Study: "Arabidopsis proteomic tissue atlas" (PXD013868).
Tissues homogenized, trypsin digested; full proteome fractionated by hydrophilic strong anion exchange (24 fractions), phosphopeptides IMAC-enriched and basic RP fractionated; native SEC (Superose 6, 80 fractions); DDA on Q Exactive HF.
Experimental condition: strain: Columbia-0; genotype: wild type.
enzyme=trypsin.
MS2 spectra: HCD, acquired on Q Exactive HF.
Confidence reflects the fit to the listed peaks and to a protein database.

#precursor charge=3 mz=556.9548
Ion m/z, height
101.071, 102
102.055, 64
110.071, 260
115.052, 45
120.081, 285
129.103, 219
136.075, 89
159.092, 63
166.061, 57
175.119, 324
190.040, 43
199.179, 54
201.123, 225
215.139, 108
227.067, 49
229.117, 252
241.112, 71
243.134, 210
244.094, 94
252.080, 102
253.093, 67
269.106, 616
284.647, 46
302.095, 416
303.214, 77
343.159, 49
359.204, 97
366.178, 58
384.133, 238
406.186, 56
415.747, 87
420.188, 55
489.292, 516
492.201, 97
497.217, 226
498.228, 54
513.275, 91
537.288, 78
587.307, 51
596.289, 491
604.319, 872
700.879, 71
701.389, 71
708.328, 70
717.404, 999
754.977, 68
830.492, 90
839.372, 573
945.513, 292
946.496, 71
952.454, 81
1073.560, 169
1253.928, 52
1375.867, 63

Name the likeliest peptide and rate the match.
MHDLVQDILDWKR
Assignment confidence: 0.99

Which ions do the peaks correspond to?
101.071 → Imm-Q
110.071 → Imm-H
159.092 → Imm-W
175.119 → y1
201.123 → int(DL-28)
229.117 → int(DL)
241.112 → a2
244.094 → int(QD)
253.093 → int(HD)
269.106 → b2
303.214 → y2
343.159 → int(VQD)
359.204 → y5^2
366.178 → int(HDL)
384.133 → b3
415.747 → y6^2
420.188 → b7^2
489.292 → y3
497.217 → b4
513.275 → y12^3
537.288 → y8^2
596.289 → b5
604.319 → y4
700.879 → y11^2
717.404 → y5
830.492 → y6
839.372 → b7
945.513 → y7
952.454 → b8